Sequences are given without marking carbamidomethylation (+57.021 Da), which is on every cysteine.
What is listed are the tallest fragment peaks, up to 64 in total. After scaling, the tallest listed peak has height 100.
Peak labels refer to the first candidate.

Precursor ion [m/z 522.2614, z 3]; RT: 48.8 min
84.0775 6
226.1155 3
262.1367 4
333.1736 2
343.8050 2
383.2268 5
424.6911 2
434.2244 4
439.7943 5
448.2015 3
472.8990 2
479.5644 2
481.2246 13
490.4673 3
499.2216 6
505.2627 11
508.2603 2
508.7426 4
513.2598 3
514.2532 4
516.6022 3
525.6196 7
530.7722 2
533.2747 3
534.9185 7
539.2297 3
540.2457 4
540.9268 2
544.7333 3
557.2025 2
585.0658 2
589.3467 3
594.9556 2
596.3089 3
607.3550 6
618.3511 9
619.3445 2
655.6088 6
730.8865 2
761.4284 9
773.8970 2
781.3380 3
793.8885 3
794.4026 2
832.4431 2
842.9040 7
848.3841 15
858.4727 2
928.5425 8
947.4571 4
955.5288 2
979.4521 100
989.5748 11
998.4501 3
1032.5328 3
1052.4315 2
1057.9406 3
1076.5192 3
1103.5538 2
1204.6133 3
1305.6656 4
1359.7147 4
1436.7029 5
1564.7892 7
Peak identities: 262.1367 is y2 +DK; 333.1736 is y3 +A; 434.2244 is y4 +T; 505.2627 is y5 +A; 618.3511 is y6 +L; 832.4431 is y8 +DV; 1032.5328 is y10 +AE; 1103.5538 is y11 +A; 1204.6133 is y12 +T; 1305.6656 is y13 +T; 1436.7029 is y14 +M; 533.2747 is b5; 848.3841 is b8 +AED; 424.6911 is b8++; 947.4571 is b9 +V; 530.7722 is b10++ +L; 508.2603 is y10-NH3++; 516.6022 is p-NH3+++; 1564.7892 is p
Sequences that fit:
1. KMTTAAEDVLATADK: 90%
Monoisotopic mass: 1563.7814 Da | Cleavages seen: 12 of 14 | Organism: Cuniculiplasma divulgatum

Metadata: The biological source of the sample is Cuniculiplasma divulgatum. Sample conditions: strain: S5 (JCM 30642T); material: cells; medium: modified DSMZ medium 88. The sample was digested using trypsin.